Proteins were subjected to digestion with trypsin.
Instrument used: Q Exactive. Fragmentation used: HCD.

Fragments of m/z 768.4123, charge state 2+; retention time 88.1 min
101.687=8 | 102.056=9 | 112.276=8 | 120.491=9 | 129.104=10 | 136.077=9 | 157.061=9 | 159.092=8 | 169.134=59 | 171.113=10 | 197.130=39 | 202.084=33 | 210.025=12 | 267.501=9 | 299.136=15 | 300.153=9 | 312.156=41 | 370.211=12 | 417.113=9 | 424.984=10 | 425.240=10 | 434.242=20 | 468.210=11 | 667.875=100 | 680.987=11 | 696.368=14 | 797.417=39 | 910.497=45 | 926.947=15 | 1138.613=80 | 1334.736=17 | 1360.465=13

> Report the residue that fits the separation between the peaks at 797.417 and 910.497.
The residue mass of leucine or isoleucine (L/I) is 113.084, which matches the gap of 113.080.

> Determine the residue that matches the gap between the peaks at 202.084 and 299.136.
A difference of 97.052 is observed; it matches proline (P), residue mass 97.053.

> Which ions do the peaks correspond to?
434.242 -> y3 | 696.368 -> y5 | 797.417 -> y6 | 910.497 -> y7 | 1138.613 -> y9 | 1334.736 -> y11 | 667.875 -> y11++ | 202.084 -> b2 | 299.136 -> b3 | 129.104 -> y1-H2O | 169.134 -> internal PV-CO | 197.130 -> internal PV | 312.156 -> internal PVD | 425.240 -> internal PVDI | 136.077 -> imm(Y) | 159.092 -> imm(W)

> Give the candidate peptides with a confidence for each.
SNPVDILTYVTWK (prob. 0.99)

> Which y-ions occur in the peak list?
y3, y5, y6, y7, y9 and y11.

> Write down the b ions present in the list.
b2 and b3.

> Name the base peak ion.
Ion y11++ is the peak at m/z 667.875: the last 11 residues (PVDILTYVTWK), charge 2+.